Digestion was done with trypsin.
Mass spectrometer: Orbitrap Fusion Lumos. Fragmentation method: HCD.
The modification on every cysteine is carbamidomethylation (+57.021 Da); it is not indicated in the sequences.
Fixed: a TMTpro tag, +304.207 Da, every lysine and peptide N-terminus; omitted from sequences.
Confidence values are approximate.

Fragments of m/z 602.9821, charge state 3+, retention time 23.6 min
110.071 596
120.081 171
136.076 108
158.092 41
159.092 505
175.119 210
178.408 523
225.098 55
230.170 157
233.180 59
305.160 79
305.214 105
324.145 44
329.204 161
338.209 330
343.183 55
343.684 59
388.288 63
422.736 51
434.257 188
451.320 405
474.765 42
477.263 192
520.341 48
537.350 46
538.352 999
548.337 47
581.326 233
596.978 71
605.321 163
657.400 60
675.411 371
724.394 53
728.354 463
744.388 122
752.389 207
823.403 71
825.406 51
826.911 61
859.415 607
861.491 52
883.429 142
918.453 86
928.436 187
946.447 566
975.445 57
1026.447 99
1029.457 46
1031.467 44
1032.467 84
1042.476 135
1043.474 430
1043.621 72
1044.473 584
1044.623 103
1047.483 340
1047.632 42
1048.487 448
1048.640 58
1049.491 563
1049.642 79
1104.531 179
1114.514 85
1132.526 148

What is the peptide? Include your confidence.
EFYDSWHSK
Match confidence: 99%
Lower-ranked matches: n/a

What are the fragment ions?
538.352 → y2
859.415 → b4
110.071 → H immonium
946.447 → b5
159.092 → W immonium
451.320 → y1
675.411 → y3
338.209 → y3(2+)
581.326 → b2
434.257 → b1
928.436 → b5-H2O
1104.531 → a6
120.081 → F immonium
329.204 → y3-H2O(2+)
1132.526 → b6
744.388 → b3
136.076 → Y immonium
305.214 → whole tag
918.453 → a5
1114.514 → b6-H2O
596.978 → parent-H2O(3+)
657.400 → y3-H2O
225.098 → int. HS
861.491 → y4
422.736 → y4-NH3(2+)
520.341 → y2-H2O
324.145 → int. WH
474.765 → y5(2+)